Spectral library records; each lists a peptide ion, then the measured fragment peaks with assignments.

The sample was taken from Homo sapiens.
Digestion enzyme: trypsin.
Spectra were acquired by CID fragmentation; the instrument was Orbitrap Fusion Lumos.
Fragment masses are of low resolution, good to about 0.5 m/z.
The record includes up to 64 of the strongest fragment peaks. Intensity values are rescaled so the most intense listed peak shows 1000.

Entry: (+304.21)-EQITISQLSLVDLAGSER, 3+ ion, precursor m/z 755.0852
(304.22, 40) (y2)
(391.16, 173) (y3)
(430.29, 105) (y4-H2O)
(436.29, 43)
(445.32, 83) (b5 2+)
(448.29, 635) (y4)
(449.21, 124) (y4 iso1)
(451.33, 101)
(489.27, 43)
(501.25, 48) (y5-H2O)
(519.31, 165) (y5)
(562.30, 39) (b2)
(609.42, 329) (b8 2+)
(609.96, 288)
(610.58, 95)
(632.36, 54) (y6)
(643.92, 203) (b9-H2O 2+)
(644.49, 275) (y12 2+)
(645.06, 63)
(652.93, 68) (b9 2+)
(653.52, 73)
(675.45, 76) (b3)
(676.51, 43) (b3 iso1)
(700.48, 346) (b10-H2O 2+)
(701.08, 594)
(710.18, 51)
(729.33, 203) (y7-H2O)
(735.51, 62)
(736.28, 41)
(737.56, 338)
(743.61, 229)
(744.27, 47)
(746.67, 59)
(747.41, 174) (y7)
(748.52, 84) (y7 iso1)
(758.95, 61) (b11 2+)
(759.57, 142)
(807.85, 47)
(816.99, 84)
(846.47, 267) (y8)
(847.45, 188) (y8 iso1)
(873.04, 156) (b13 2+)
(873.54, 436)
(874.12, 85)
(889.62, 179) (b5)
(890.54, 126) (b5 iso1)
(908.01, 42)
(908.57, 357) (b14 2+)
(909.08, 1000)
(909.60, 313)
(910.06, 46)
(910.41, 47)
(937.10, 124) (b15 2+)
(937.55, 200)
(938.09, 72)
(944.35, 38)
(959.51, 74)
(960.54, 41)
(981.08, 65)
(981.57, 39)
(1046.67, 94) (y10)
(1047.62, 74) (y10 iso1)
(1053.11, 51)
(1104.64, 39) (b7)
How sure: 0.99